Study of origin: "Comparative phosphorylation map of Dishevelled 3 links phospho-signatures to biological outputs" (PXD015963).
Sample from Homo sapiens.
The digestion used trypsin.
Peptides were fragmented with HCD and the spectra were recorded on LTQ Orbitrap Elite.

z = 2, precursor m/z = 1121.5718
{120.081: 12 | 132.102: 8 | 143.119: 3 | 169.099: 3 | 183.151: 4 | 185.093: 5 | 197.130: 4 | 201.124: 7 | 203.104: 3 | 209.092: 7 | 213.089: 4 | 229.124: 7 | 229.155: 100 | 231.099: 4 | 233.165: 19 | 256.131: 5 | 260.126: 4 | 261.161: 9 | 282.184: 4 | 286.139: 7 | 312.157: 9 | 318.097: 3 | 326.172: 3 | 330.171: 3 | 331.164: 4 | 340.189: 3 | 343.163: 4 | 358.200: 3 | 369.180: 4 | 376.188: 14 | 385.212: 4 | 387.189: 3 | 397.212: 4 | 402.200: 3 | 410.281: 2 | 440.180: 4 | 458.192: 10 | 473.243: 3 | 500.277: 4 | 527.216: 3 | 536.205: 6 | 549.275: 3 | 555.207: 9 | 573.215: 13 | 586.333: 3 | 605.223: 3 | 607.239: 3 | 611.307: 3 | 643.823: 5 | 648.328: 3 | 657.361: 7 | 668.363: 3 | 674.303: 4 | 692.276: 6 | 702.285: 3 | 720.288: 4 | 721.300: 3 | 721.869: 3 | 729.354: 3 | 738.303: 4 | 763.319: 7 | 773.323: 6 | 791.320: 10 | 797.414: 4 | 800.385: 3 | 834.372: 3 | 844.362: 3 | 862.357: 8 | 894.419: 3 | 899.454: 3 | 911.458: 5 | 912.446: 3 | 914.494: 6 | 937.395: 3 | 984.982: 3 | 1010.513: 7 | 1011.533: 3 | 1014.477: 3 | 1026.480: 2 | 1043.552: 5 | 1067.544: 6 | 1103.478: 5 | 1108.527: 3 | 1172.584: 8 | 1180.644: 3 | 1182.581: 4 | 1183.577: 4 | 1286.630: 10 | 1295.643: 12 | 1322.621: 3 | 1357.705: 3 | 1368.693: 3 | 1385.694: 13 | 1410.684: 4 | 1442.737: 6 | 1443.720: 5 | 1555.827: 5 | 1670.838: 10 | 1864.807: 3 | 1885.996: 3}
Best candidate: FIDPLAKEEENVGIDITEPL, firm, 99%
Mods: none
Precursor mass error: -5.6 ppm
Bond coverage: 16 of 19
Stretches of unproven order: F1-I2, K7-E8, I16-T17
Identified fragments: {"F immonium": 120.081, "y_1": 132.102, "int(DP-CO)": 185.093, "int(TE-CO)": 203.104, "int(DP)": 213.089, "y_2": 229.155, "int(TE)": 231.099, "a_2": 233.165, "b_2": 261.161, "int(PLA)": 282.184, "int(GID)": 286.139, "int(DIT-H2O)": 312.157, "int(IDP)": 326.172, "int(DIT)": 330.171, "y_3-H2O": 340.189, "int(ENV)": 343.163, "y_3": 358.200, "int(KEE-H2O)": 369.180, "b_3": 376.188, "int(VGID)": 385.212, "int(KEE)": 387.189, "int(DPLA)": 397.212, "int(PLAK)": 410.281, "b_4": 473.243, "b_5": 586.333, "b_11^2": 643.823, "b_6": 657.361, "int(PLAKEE)": 668.363, "b_13^2": 721.869, "b_8": 914.494, "b_9": 1043.552, "b_10": 1172.584, "y_11-NH3": 1182.581, "y_11-NH3 iso1": 1183.577, "b_11": 1286.630, "a_12": 1357.705, "b_12-NH3": 1368.693, "b_12": 1385.694, "b_13": 1442.737, "b_14": 1555.827, "b_15": 1670.838}